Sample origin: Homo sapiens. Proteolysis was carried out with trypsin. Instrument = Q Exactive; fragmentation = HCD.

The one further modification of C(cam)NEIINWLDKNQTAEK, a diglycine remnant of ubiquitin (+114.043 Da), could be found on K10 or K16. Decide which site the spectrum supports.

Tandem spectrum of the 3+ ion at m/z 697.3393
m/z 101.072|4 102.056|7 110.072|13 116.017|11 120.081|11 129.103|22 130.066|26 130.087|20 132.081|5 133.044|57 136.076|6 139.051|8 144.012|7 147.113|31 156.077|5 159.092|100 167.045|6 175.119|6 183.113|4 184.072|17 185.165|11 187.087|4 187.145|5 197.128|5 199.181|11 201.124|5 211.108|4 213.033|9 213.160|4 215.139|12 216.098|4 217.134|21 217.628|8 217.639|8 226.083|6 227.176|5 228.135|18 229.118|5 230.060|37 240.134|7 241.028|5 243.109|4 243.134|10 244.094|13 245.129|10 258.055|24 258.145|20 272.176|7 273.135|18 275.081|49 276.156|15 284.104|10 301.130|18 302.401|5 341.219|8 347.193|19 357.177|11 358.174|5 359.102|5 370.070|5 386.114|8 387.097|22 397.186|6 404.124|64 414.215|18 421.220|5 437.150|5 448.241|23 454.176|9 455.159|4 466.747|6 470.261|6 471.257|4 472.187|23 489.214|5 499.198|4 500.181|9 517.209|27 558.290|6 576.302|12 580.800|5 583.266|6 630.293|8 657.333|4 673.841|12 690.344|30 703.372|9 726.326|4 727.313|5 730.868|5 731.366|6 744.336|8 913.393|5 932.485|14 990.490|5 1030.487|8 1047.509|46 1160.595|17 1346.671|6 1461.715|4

ion(s): y1 at 147.113, y3 at 347.193 and y4 at 448.241 | fits: K10 | does not fit: K16. Assigned site K10: C(cam)NEIINWLDK(gg)NQTAEK.

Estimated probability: 99%
Marked peaks: {"imm W": 159.09, "b3": 404.12, "a1": 133.04, "b2": 275.08, "y8": 1047.51, "y1": 147.11, "y6": 690.34, "b4": 517.21, "b2-NH3": 258.06, "y4": 448.24, "y1-H2O": 129.10, "b3-NH3": 387.10, "y2-H2O": 258.15, "y1-NH3": 130.09, "y3": 347.19, "int IN": 228.14, "int INW": 414.22, "int NW": 301.13, "int NW-CO": 273.14, "y9": 1160.60, "y2": 276.16, "y7": 932.49, "int NE": 244.09, "y5": 576.30, "y10(2+)": 673.84, "int EI-CO": 215.14, "int II-CO": 199.18, "int NEI": 357.18, "int EI": 243.13, "b4-NH3": 500.18, "b5": 630.29, "int IIN": 341.22, "y8-NH3": 1030.49, "b6": 744.34, "b3-H2O": 386.11, "imm E": 102.06, "y7(2+)": 466.75, "y11(2+) M+1": 731.37, "int NEII": 470.26, "int NE-H2O": 226.08, "y5-H2O": 558.29, "y10": 1346.67, "int LD-CO": 201.12, "b7-NH3": 913.39, "int DK(gg)": 358.17, "y11(2+)": 730.87, "a4": 489.21, "y9(2+)": 580.80, "b6-NH3": 727.31, "int II": 227.18, "int LD": 229.12, "int WLDK(gg)": 657.33, "b6-H2O": 726.33, "imm Q": 101.07, "int NE-CO": 216.10, "int LDK(gg)": 471.26, "int NQ": 243.11, "b4-H2O": 499.20}